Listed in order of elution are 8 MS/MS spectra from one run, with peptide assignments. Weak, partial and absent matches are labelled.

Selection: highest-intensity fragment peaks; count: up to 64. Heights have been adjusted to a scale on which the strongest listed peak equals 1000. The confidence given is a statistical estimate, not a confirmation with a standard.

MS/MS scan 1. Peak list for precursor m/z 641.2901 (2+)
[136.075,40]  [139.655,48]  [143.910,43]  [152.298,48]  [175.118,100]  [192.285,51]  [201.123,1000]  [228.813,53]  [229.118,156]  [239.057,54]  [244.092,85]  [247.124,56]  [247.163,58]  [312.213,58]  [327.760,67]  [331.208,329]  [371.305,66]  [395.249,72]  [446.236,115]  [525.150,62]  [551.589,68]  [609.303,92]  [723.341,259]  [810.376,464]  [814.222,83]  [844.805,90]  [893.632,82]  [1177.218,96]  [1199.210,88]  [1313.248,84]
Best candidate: DLDQSNYDGVR
Confidence: confident
Also possible: none found
Ion assignments:
[136.075,40] [imm. Y]  [139.655,48] [?]  [143.910,43] [?]  [152.298,48] [?]  [175.118,100] [y1]  [192.285,51] [?]  [201.123,1000] [a2]  [228.813,53] [?]  [229.118,156] [b2]  [239.057,54] [?]  [244.092,85] [int. DQ]  [247.124,56] [?]  [247.163,58] [?]  [312.213,58] [?]  [327.760,67] [?]  [331.208,329] [y3]  [371.305,66] [?]  [395.249,72] [?]  [446.236,115] [y4]  [525.150,62] [?]  [551.589,68] [?]  [609.303,92] [y5]  [723.341,259] [y6]  [810.376,464] [y7]  [814.222,83] [?]  [844.805,90] [?]  [893.632,82] [?]  [1177.218,96] [?]  [1199.210,88] [?]  [1313.248,84] [?]

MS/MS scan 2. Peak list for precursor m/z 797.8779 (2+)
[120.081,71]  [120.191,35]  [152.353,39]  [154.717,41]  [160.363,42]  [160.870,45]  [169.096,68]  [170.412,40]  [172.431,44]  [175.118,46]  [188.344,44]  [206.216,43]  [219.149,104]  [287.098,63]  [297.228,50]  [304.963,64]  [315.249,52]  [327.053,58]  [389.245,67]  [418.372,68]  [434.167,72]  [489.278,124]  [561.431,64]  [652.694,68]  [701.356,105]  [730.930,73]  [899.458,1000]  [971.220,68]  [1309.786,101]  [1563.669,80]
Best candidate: VFGNDYPTPDGTGVR
Confidence: fairly confident
Also possible: none found
Ion assignments:
[120.081,71] [imm. F]  [120.191,35] [?]  [152.353,39] [?]  [154.717,41] [?]  [160.363,42] [?]  [160.870,45] [?]  [169.096,68] [?]  [170.412,40] [?]  [172.431,44] [?]  [175.118,46] [y1]  [188.344,44] [?]  [206.216,43] [?]  [219.149,104] [a2]  [287.098,63] [int. GND]  [297.228,50] [?]  [304.963,64] [?]  [315.249,52] [?]  [327.053,58] [?]  [389.245,67] [?]  [418.372,68] [?]  [434.167,72] [int. FGND]  [489.278,124] [y5]  [561.431,64] [?]  [652.694,68] [?]  [701.356,105] [y7]  [730.930,73] [?]  [899.458,1000] [y9]  [971.220,68] [?]  [1309.786,101] [?]  [1563.669,80] [?]

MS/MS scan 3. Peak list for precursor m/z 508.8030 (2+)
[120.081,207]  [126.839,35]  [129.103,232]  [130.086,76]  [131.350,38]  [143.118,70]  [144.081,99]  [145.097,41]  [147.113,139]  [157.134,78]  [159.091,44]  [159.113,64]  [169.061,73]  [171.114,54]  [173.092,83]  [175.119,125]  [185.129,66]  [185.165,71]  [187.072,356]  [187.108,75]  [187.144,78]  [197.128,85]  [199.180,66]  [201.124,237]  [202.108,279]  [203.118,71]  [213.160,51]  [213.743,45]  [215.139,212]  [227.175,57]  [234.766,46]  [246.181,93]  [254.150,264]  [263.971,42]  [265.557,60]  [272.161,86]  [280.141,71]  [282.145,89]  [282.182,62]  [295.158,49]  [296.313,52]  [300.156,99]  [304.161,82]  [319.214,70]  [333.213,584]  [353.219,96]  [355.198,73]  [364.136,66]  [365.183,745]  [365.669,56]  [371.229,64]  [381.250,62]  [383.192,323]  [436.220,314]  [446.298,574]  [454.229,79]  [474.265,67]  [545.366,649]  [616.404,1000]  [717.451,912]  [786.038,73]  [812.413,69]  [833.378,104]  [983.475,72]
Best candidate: EGLTAVLSVK
Confidence: confident
Also possible: none found
Ion assignments:
[120.081,207] [?]  [126.839,35] [?]  [129.103,232] [y1-H2O]  [130.086,76] [y1-NH3]  [131.350,38] [?]  [143.118,70] [int. GL-CO]  [144.081,99] [?]  [145.097,41] [int. TA-CO]  [147.113,139] [y1]  [157.134,78] [?]  [159.091,44] [?]  [159.113,64] [int. SV-CO]  [169.061,73] [b2-H2O]  [171.114,54] [int. GL]  [173.092,83] [int. TA]  [175.119,125] [?]  [185.129,66] [?]  [185.165,71] [int. VL-CO]  [187.072,356] [b2]  [187.108,75] [int. SV]  [187.144,78] [int. LT-CO]  [197.128,85] [int. LT-H2O]  [199.180,66] [?]  [201.124,237] [int. LS]  [202.108,279] [?]  [203.118,71] [?]  [213.160,51] [int. VL]  [213.743,45] [?]  [215.139,212] [int. LT]  [227.175,57] [?]  [234.766,46] [?]  [246.181,93] [y2]  [254.150,264] [?]  [263.971,42] [?]  [265.557,60] [?]  [272.161,86] [a3]  [280.141,71] [?]  [282.145,89] [b3-H2O]  [282.182,62] [?]  [295.158,49] [?]  [296.313,52] [?]  [300.156,99] [b3]  [304.161,82] [?]  [319.214,70] [?]  [333.213,584] [y3]  [353.219,96] [?]  [355.198,73] [?]  [364.136,66] [?]  [365.183,745] [?]  [365.669,56] [?]  [371.229,64] [int. AVLS]  [381.250,62] [?]  [383.192,323] [b4-H2O]  [436.220,314] [?]  [446.298,574] [y4]  [454.229,79] [b5-H2O]  [474.265,67] [?]  [545.366,649] [y5]  [616.404,1000] [y6]  [717.451,912] [y7]  [786.038,73] [?]  [812.413,69] [?]  [833.378,104] [?]  [983.475,72] [?]

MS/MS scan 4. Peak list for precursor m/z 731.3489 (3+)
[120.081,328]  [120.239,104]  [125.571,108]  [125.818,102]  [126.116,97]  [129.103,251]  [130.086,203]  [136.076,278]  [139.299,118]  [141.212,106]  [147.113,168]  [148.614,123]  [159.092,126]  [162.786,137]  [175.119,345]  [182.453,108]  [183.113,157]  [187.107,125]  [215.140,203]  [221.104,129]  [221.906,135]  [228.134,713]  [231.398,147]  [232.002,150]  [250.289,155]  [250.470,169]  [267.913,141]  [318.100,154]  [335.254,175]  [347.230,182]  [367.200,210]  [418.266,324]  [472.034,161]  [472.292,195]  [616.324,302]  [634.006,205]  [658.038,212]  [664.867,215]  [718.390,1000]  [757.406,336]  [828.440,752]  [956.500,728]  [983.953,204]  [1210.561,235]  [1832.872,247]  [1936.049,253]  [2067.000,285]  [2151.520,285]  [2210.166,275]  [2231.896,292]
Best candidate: INTTGDYNDEIQAAMHASIK
Confidence: fairly confident
Also possible: none found
Ion assignments:
[120.081,328] [?]  [120.239,104] [?]  [125.571,108] [?]  [125.818,102] [?]  [126.116,97] [?]  [129.103,251] [y1-H2O]  [130.086,203] [y1-NH3]  [136.076,278] [imm. Y]  [139.299,118] [?]  [141.212,106] [?]  [147.113,168] [y1]  [148.614,123] [?]  [159.092,126] [?]  [162.786,137] [?]  [175.119,345] [?]  [182.453,108] [?]  [183.113,157] [?]  [187.107,125] [?]  [215.140,203] [?]  [221.104,129] [?]  [221.906,135] [?]  [228.134,713] [b2]  [231.398,147] [?]  [232.002,150] [?]  [250.289,155] [?]  [250.470,169] [?]  [267.913,141] [?]  [318.100,154] [?]  [335.254,175] [?]  [347.230,182] [y3]  [367.200,210] [?]  [418.266,324] [y4]  [472.034,161] [?]  [472.292,195] [?]  [616.324,302] [?]  [634.006,205] [?]  [658.038,212] [?]  [664.867,215] [?]  [718.390,1000] [?]  [757.406,336] [y7]  [828.440,752] [y8]  [956.500,728] [y9]  [983.953,204] [?]  [1210.561,235] [?]  [1832.872,247] [?]  [1936.049,253] [?]  [2067.000,285] [?]  [2151.520,285] [?]  [2210.166,275] [?]  [2231.896,292] [?]

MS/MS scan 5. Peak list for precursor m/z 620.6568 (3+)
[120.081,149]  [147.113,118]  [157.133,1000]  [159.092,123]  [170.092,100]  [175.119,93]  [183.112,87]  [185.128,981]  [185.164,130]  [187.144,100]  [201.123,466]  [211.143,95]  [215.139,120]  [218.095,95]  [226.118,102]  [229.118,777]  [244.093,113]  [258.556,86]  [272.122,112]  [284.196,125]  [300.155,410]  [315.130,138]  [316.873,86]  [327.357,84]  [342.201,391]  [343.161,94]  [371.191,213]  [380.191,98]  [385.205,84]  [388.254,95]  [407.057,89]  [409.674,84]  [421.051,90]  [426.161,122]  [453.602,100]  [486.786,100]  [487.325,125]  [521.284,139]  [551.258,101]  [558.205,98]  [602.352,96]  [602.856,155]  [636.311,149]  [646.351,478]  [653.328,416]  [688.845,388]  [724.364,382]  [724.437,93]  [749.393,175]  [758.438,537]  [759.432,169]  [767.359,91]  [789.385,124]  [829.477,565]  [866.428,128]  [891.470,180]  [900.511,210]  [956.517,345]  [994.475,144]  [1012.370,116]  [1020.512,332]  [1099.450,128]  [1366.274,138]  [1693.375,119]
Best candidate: ALVEAAGDIEAAIDAM[Oxidation]RK
Confidence: confident
Also possible: none found
Ion assignments:
[120.081,149] [?]  [147.113,118] [y1]  [157.133,1000] [a2]  [159.092,123] [?]  [170.092,100] [?]  [175.119,93] [?]  [183.112,87] [?]  [185.128,981] [b2]  [185.164,130] [?]  [187.144,100] [?]  [201.123,466] [?]  [211.143,95] [?]  [215.139,120] [?]  [218.095,95] [?]  [226.118,102] [?]  [229.118,777] [?]  [244.093,113] [int. AGD]  [258.556,86] [?]  [272.122,112] [int. EAA]  [284.196,125] [b3]  [300.155,410] [int. VEA]  [315.130,138] [int. AAGD]  [316.873,86] [?]  [327.357,84] [?]  [342.201,391] [?]  [343.161,94] [?]  [371.191,213] [int. VEAA]  [380.191,98] [?]  [385.205,84] [int. IEAA]  [388.254,95] [?]  [407.057,89] [?]  [409.674,84] [?]  [421.051,90] [?]  [426.161,122] [?]  [453.602,100] [?]  [486.786,100] [?]  [487.325,125] [?]  [521.284,139] [y4]  [551.258,101] [?]  [558.205,98] [?]  [602.352,96] [?]  [602.856,155] [?]  [636.311,149] [y5]  [646.351,478] [?]  [653.328,416] [y12²⁺]  [688.845,388] [y13²⁺]  [724.364,382] [y14²⁺]  [724.437,93] [?]  [749.393,175] [y6]  [758.438,537] [?]  [759.432,169] [?]  [767.359,91] [?]  [789.385,124] [?]  [829.477,565] [?]  [866.428,128] [?]  [891.470,180] [y8]  [900.511,210] [?]  [956.517,345] [y9-CH4SO]  [994.475,144] [?]  [1012.370,116] [?]  [1020.512,332] [y9]  [1099.450,128] [?]  [1366.274,138] [?]  [1693.375,119] [?]
Apparently also in the isolation window: LDLAAGVDVQIK/2 at m/z 621.36, with b2 229.118, b3 342.201, y3 388.254, y4 487.325, y5 602.352, y7 758.438, y8 829.477, y9 900.511

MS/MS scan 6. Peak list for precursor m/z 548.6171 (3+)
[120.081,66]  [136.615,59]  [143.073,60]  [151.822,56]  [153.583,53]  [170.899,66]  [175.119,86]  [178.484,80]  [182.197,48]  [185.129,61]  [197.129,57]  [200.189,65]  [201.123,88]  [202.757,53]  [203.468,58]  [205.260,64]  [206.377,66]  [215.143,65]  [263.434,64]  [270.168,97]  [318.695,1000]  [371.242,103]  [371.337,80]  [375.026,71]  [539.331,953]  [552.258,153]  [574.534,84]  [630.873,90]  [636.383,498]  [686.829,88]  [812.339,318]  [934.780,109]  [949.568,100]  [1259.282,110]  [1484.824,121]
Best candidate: DIWHMEPVPPAPVR
Confidence: fairly confident
Also possible: none found
Ion assignments:
[120.081,66] [?]  [136.615,59] [?]  [143.073,60] [?]  [151.822,56] [?]  [153.583,53] [?]  [170.899,66] [?]  [175.119,86] [y1]  [178.484,80] [?]  [182.197,48] [?]  [185.129,61] [?]  [197.129,57] [int. PV]  [200.189,65] [?]  [201.123,88] [a2]  [202.757,53] [?]  [203.468,58] [?]  [205.260,64] [?]  [206.377,66] [?]  [215.143,65] [?]  [263.434,64] [?]  [270.168,97] [y5²⁺]  [318.695,1000] [y6²⁺]  [371.242,103] [y3]  [371.337,80] [?]  [375.026,71] [?]  [539.331,953] [y5]  [552.258,153] [b4]  [574.534,84] [?]  [630.873,90] [?]  [636.383,498] [y6]  [686.829,88] [?]  [812.339,318] [b6]  [934.780,109] [?]  [949.568,100] [?]  [1259.282,110] [?]  [1484.824,121] [?]

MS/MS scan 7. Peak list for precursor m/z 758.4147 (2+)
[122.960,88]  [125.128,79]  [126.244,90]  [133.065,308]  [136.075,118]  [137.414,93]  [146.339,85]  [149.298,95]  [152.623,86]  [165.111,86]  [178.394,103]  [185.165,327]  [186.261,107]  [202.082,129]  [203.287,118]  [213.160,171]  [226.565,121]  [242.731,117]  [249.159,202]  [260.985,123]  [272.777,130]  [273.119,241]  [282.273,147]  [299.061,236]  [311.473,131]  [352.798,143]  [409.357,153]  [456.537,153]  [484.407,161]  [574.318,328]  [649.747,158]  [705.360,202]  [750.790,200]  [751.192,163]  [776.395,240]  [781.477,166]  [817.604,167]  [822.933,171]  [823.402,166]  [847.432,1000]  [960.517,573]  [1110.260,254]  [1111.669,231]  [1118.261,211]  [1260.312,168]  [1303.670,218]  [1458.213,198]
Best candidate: VLSNAALAAMAQDLK
Confidence: fairly confident
Also possible: none found
Ion assignments:
[122.960,88] [?]  [125.128,79] [?]  [126.244,90] [?]  [133.065,308] [?]  [136.075,118] [?]  [137.414,93] [?]  [146.339,85] [?]  [149.298,95] [?]  [152.623,86] [?]  [165.111,86] [?]  [178.394,103] [?]  [185.165,327] [a2]  [186.261,107] [?]  [202.082,129] [?]  [203.287,118] [?]  [213.160,171] [b2]  [226.565,121] [?]  [242.731,117] [?]  [249.159,202] [?]  [260.985,123] [?]  [272.777,130] [?]  [273.119,241] [int. SNA]  [282.273,147] [?]  [299.061,236] [?]  [311.473,131] [?]  [352.798,143] [?]  [409.357,153] [?]  [456.537,153] [?]  [484.407,161] [?]  [574.318,328] [y5]  [649.747,158] [?]  [705.360,202] [y6]  [750.790,200] [?]  [751.192,163] [?]  [776.395,240] [y7]  [781.477,166] [?]  [817.604,167] [?]  [822.933,171] [?]  [823.402,166] [?]  [847.432,1000] [y8]  [960.517,573] [y9]  [1110.260,254] [?]  [1111.669,231] [?]  [1118.261,211] [?]  [1260.312,168] [?]  [1303.670,218] [y13]  [1458.213,198] [?]

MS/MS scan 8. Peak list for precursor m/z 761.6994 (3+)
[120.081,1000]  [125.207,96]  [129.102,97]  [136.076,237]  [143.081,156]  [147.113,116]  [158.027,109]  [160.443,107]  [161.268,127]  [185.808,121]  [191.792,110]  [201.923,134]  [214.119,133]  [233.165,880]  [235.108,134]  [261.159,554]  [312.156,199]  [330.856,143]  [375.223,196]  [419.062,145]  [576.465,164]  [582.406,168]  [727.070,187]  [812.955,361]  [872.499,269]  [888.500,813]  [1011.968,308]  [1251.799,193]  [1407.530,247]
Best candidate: LFADSVHEDM[Oxidation]YAAIDTLIDK
Confidence: tentative
Also possible: none found
Ion assignments:
[120.081,1000] [imm. F]  [125.207,96] [?]  [129.102,97] [y1-H2O]  [136.076,237] [imm. Y]  [143.081,156] [int. AA]  [147.113,116] [y1]  [158.027,109] [?]  [160.443,107] [?]  [161.268,127] [?]  [185.808,121] [?]  [191.792,110] [?]  [201.923,134] [?]  [214.119,133] [?]  [233.165,880] [a2]  [235.108,134] [int. YA]  [261.159,554] [b2]  [312.156,199] [?]  [330.856,143] [?]  [375.223,196] [y3]  [419.062,145] [?]  [576.465,164] [?]  [582.406,168] [?]  [727.070,187] [?]  [812.955,361] [?]  [872.499,269] [?]  [888.500,813] [y8]  [1011.968,308] [y18²⁺]  [1251.799,193] [?]  [1407.530,247] [?]

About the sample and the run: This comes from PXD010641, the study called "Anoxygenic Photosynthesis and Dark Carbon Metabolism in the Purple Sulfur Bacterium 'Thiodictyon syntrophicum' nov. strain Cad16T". organism=Candidatus Thiodictyon syntrophicum str. Cad16. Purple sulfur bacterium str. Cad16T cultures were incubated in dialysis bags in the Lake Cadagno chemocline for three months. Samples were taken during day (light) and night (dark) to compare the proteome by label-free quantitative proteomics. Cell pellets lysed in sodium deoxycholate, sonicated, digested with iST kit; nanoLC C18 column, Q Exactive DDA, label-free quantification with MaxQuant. Experimental condition: strain: Cad16T; genome: GCA_002813775.1; material: cells from in situ dialysis bag culture; medium: autotrophic Pfennig's medium II; setting: Lake Cadagno chemocline, in situ. Protein cleavage by trypsin. For these measurements the instrument was Q Exactive and fragmentation was done by HCD.